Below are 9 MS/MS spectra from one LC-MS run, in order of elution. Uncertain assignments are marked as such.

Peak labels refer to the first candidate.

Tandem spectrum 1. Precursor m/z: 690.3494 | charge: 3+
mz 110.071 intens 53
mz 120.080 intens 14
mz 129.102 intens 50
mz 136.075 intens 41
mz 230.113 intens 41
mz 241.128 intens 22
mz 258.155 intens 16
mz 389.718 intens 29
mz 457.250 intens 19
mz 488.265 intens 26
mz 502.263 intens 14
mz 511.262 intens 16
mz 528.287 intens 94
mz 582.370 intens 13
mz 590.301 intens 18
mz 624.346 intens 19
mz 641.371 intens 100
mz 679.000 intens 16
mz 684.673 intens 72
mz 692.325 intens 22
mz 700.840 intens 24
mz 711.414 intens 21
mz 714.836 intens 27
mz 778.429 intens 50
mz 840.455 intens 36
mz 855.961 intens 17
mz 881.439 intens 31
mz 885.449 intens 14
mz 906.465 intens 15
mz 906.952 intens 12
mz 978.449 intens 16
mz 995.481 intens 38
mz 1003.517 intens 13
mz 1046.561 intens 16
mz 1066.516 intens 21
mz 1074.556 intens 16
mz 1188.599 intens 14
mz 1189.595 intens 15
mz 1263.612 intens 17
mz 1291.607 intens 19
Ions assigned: 230.113 y2+ +PN, 457.250 y4+ +RA, 528.287 y5+ +A, 641.371 y6+ +L, 778.429 y7+ +H, 389.718 y7++, 881.439 y8+ +C, 995.481 y9+ +N, 1066.516 y10+ +A, 258.155 b2+ +TR, 582.370 b5+ +KPV, 711.414 b6+ +E, 840.455 b7+ +E, 1003.517 b8+ +Y, 502.263 b8++, 1074.556 b9+ +A, 1188.599 b10+ +N, 1291.607 b11+ +C, 714.836 b12++ +H, 511.262 y5-NH3+, 624.346 y6-NH3+, 978.449 y9-NH3+, 241.128 b2-NH3+, 1046.561 a9+, 1263.612 a11+, 684.673 precursor-NH3+++, 110.071 imm H, 136.075 imm Y, 1189.595 b10+ M+1
Plausible peptides:
* TRKPVEEYANCHLARAPN, very high

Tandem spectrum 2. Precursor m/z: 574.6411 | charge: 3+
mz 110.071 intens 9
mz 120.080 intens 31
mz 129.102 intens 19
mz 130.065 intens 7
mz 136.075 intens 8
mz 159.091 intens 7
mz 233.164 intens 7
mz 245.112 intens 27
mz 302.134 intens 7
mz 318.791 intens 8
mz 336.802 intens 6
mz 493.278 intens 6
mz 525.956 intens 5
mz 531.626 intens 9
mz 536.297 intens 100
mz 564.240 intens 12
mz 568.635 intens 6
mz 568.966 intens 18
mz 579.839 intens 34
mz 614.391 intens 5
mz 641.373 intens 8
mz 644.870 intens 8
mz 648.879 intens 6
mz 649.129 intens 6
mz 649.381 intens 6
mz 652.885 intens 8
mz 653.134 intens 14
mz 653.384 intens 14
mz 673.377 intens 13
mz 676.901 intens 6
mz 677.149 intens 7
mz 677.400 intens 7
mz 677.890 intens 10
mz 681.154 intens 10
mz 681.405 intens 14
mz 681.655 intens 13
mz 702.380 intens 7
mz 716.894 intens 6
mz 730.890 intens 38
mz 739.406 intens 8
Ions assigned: 245.112 y2+ +PE, 302.134 y3+ +G, 579.839 y10++, 536.297 y13+++ +YRE, 564.240 b4+, 739.406 b12++, 702.380 b11-NH3++, 730.890 b12-NH3++, 568.635 precursor-H2O+++, 568.966 precursor-NH3+++, 120.080 imm F, 136.075 imm Y
Plausible peptides:
* DYREKRARVVFGPE, low

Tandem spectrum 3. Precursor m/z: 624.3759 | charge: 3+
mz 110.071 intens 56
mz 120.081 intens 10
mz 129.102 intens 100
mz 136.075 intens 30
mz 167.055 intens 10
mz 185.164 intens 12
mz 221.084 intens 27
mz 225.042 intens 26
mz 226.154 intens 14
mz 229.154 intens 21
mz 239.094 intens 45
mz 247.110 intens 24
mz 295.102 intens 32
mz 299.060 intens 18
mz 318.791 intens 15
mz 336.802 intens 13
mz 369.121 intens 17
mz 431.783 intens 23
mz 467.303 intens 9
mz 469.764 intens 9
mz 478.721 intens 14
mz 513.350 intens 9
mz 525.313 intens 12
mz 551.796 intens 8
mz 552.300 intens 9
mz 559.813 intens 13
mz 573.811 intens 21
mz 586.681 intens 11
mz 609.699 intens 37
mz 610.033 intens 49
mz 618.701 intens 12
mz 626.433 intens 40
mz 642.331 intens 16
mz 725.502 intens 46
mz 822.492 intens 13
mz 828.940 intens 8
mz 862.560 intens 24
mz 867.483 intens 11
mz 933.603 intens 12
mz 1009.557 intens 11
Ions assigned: 229.154 y2+ +PI, 513.350 y4+ +RK, 626.433 y5+ +L, 725.502 y6+ +V, 862.560 y7+ +H, 431.783 y7++, 933.603 y8+ +A, 467.303 y8++, 642.331 b5+, 867.483 b7+ +PK, 469.764 b8++ +A, 1009.557 b9+ +A, 573.811 b10++ +H, 618.701 precursor-NH3+++, 110.071 imm H
Plausible peptides:
* TPRWTPKAAHVLRKPI, very high

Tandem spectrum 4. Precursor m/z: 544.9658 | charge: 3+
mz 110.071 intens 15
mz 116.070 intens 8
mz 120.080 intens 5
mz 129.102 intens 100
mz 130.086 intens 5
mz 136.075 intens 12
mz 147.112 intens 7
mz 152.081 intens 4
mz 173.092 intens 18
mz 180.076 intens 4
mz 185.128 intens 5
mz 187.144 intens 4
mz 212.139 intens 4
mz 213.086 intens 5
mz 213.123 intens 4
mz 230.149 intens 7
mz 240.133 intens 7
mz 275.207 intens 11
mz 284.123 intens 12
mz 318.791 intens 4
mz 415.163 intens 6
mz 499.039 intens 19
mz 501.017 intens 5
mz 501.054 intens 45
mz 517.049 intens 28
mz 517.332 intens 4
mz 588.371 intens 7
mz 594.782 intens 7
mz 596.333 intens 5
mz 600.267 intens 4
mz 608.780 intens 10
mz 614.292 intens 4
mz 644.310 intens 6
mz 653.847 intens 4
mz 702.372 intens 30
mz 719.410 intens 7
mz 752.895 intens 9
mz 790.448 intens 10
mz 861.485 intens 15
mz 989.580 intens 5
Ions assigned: 147.112 y1+ +K, 275.207 y2+ +K, 517.332 y4+ +LE, 588.371 y5+ +A, 719.410 y6+ +M, 790.448 y7+ +A, 861.485 y8+ +A, 989.580 y9+ +K, 596.333 y11++ +AM, 653.847 y12++ +D, 702.372 y13++ +P, 752.895 y14++ +T, 230.149 b2+ +KT, 644.310 b6+, 129.102 y1-H2O+, 130.086 y1-NH3+, 212.139 b2-H2O+, 213.123 b2-NH3+, 284.123 int. PDA, 415.163 int. PDAM, 614.292 int. PDAMKA
Plausible peptides:
* KTPDAMKAAMALEKK, very high

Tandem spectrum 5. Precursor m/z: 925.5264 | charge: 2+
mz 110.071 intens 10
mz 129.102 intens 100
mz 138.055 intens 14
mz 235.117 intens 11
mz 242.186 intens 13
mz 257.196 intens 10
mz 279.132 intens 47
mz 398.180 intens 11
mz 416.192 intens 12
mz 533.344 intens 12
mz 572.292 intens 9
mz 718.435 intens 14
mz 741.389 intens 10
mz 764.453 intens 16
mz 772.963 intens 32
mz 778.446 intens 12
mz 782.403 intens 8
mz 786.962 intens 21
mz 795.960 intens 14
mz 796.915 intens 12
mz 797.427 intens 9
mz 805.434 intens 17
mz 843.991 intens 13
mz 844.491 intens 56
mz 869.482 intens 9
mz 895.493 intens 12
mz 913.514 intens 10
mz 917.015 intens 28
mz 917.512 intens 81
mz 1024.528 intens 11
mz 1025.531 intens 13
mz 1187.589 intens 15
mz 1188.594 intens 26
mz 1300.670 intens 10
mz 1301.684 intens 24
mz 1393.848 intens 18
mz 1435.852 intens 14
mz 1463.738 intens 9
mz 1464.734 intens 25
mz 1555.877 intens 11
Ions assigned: 279.132 y2+ +PY, 416.192 y3+ +H, 572.292 y4+ +R, 242.186 b2+ +LK, 533.344 b4+ +KY, 398.180 y3-H2O+, 782.403 y6-NH3+, 895.493 y7-NH3+, 1024.528 y8-NH3+, 1187.589 y9-NH3+, 1300.670 y10-NH3+, 1463.738 y11-NH3+, 917.015 precursor-NH3++, 110.071 imm H, 1025.531 y8-NH3+ M+1
Plausible peptides:
* LKKYLYEIARRHPY, high

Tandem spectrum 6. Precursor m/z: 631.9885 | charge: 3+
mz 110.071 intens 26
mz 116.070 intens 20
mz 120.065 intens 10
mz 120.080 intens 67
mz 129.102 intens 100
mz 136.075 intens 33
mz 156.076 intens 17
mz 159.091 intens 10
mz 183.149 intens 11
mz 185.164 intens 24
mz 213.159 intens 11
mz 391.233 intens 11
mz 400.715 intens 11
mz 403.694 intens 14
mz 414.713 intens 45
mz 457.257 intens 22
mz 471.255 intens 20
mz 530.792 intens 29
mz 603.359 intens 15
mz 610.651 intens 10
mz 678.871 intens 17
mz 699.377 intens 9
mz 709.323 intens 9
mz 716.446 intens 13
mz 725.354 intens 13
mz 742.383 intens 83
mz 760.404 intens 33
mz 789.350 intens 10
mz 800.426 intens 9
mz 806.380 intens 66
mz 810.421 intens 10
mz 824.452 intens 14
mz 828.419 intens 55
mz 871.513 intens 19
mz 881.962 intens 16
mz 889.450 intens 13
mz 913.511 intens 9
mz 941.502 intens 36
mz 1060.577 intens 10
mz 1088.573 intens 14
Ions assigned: 120.065 y1+ +T, 709.323 y6+, 806.380 y7+ +P, 403.694 y7++, 699.377 b6+, 828.419 b7+ +E, 414.713 b7++, 941.502 b8+ +I, 471.255 b8++, 1088.573 b9+ +F, 742.383 y7-CH4SO+, 789.350 y7-NH3+, 889.450 y8-CH4SO+, 800.426 a7+, 913.511 a8+, 1060.577 a9+, 610.651 precursor-CH4SO+++, 120.080 imm F
Plausible peptides:
* [Acetyl]-SGKDRIEIFPSRM[Oxidation]AQT, high

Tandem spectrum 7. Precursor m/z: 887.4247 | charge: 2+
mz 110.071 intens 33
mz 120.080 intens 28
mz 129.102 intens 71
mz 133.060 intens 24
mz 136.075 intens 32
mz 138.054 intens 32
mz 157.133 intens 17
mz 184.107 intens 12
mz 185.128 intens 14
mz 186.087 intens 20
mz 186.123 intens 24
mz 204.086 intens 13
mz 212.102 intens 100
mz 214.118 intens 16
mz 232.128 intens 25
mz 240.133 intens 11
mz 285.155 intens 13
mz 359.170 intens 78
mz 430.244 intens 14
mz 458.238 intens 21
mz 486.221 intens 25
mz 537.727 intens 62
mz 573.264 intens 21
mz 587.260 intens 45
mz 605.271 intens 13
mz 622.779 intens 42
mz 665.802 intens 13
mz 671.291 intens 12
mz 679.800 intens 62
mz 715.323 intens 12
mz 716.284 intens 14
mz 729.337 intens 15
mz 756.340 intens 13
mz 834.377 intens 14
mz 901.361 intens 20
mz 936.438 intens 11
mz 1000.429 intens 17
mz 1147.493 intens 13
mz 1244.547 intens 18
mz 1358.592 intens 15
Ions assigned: 133.060 y1+ +N, 232.128 y2+ +V, 756.340 y7+, 185.128 b2+ +IA, 214.118 y2-H2O+, 157.133 a2+, 110.071 imm H, 120.080 imm F
Plausible peptides:
* IAPNFVM[Oxidation]SAAHCVANVN, high

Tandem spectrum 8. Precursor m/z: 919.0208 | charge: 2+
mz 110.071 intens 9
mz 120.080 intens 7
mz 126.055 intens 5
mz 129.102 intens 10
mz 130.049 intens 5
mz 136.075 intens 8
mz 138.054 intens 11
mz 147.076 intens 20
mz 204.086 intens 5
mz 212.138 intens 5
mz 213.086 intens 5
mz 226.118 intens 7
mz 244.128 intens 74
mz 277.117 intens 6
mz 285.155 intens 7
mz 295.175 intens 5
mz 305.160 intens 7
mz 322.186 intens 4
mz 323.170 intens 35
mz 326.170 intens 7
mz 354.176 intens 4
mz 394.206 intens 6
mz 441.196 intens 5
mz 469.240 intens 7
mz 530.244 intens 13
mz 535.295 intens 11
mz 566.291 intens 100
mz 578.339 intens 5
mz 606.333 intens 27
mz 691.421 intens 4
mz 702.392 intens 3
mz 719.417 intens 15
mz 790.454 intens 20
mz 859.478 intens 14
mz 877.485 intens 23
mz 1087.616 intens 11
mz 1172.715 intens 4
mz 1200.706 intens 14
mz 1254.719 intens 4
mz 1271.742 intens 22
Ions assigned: 147.076 y1+ +Q, 244.128 y2+ +P, 469.240 y4+ +PQ, 566.291 y5+ +P, 285.155 b3+ +NGI, 535.295 b5+ +IH, 606.333 b6+ +A, 719.417 b7+ +L, 790.454 b8+ +A, 877.485 b9+ +S, 1087.616 b11+ +PL, 1200.706 b12+ +L, 1271.742 b13+ +A, 130.049 y1-NH3+, 226.118 y2-H2O+, 354.176 y3-H2O+, 702.392 b7-NH3+, 859.478 b9-H2O+, 1254.719 b13-NH3+, 578.339 a6+, 691.421 a7+, 1172.715 a12+, 322.186 int. IHA, 323.170 int. PPQ, 394.206 int. APPQ, 110.071 imm H
Plausible peptides:
* NGIIHALASPLLAPPQPQ, very high

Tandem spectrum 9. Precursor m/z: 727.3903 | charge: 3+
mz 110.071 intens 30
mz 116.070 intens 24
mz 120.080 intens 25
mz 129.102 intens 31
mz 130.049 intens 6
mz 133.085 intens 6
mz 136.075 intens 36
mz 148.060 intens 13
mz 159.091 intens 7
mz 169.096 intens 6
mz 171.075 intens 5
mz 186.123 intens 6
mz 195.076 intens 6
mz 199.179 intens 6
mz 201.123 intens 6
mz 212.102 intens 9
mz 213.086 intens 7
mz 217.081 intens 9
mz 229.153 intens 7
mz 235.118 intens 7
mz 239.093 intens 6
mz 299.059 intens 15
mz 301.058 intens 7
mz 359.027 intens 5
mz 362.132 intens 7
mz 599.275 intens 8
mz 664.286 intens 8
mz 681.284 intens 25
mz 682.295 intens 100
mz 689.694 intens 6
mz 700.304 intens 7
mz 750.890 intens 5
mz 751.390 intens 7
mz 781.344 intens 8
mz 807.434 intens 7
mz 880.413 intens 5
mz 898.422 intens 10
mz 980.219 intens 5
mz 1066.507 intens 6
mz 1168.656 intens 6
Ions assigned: 116.070 y1+ +P, 217.081 b2+ +ES, 898.422 b8+, 1066.507 b10+ +PA, 750.890 b14++, 807.434 b15++ +I, 212.102 y2-H2O+, 213.086 y2-NH3+, 362.132 b3-H2O+, 781.344 b7-H2O+, 880.413 b8-H2O+, 110.071 imm H, 136.075 imm Y, 751.390 b14++ M+1
Plausible peptides:
* ESYAGKYVPAIAHLIHSLNP, high

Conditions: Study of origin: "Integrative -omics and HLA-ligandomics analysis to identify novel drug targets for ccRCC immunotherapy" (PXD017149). The biological source of the sample is Homo sapiens. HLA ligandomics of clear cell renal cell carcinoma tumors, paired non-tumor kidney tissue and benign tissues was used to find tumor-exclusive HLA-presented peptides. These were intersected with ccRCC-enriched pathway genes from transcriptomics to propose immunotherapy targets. Recorded for this sample: material: tumor tissue; clinical group: clear cell renal cell carcinoma; extract: HLA class II peptides (Tü39 and L243 immunoprecipitation). Protease: none. Tandem mass spectra were obtained on LTQ Orbitrap by means of HCD fragmentation.